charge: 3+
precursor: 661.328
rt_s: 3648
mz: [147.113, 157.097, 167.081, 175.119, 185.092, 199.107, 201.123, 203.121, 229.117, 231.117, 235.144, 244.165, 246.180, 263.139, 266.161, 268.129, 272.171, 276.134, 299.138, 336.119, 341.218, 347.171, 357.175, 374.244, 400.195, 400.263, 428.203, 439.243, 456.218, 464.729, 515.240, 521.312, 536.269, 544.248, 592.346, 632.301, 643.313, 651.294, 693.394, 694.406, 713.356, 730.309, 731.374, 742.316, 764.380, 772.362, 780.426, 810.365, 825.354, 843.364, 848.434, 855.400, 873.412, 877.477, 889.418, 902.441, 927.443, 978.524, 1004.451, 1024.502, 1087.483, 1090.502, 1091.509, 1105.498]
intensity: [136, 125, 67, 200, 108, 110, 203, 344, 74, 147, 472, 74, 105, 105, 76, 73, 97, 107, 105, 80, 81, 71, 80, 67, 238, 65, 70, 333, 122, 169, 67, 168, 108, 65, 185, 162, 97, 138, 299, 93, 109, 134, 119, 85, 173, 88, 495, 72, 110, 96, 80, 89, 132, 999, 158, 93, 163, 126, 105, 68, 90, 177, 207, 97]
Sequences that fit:
1. YVHKDETMTPSTAFQVK (99%)
Mods: none; Molecular formula: C88H136N22O28S; Intensity explained: 57%; Backbone bonds with an ion: 14 of 16; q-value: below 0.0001; Source protein: Contactin-1 (Cntn1, P12960); Position in protein: 769-785; Taxon: Mus musculus; Residues the ladder does not order: Y1-V2, K4-D5
Peaks accounted for:
147.113  y1
157.097  int. PS-28
167.081  int. PS-18
185.092  int. PS
199.107  int. TP
235.144  a2
246.180  y2
263.139  b2
266.161  int. HK
276.134  int. FQ
347.171  int. AFQ
357.175  int. PSTA
374.244  y3
400.195  b3
428.203  b7-18^2
439.243  y8^2
521.312  y4
544.248  b9-18^2
592.346  y5
632.301  int. PSTAFQ
643.313  b5
693.394  y6
772.362  b6
780.426  y7
855.400  b7-18
873.412  b7
877.477  y8
978.524  y9
1004.451  b8
1087.483  b9-18
1105.498  b9

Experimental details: The sample is from Mus musculus. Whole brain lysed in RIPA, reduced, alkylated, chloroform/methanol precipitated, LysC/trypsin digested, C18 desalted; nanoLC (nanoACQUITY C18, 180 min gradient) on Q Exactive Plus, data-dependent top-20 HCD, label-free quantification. Conditions of this sample: material: whole brain; genotype: wild type (Grb2 fl/fl control). Protein cleavage by trypsin. Instrument: Q Exactive Plus (fragmentation by HCD).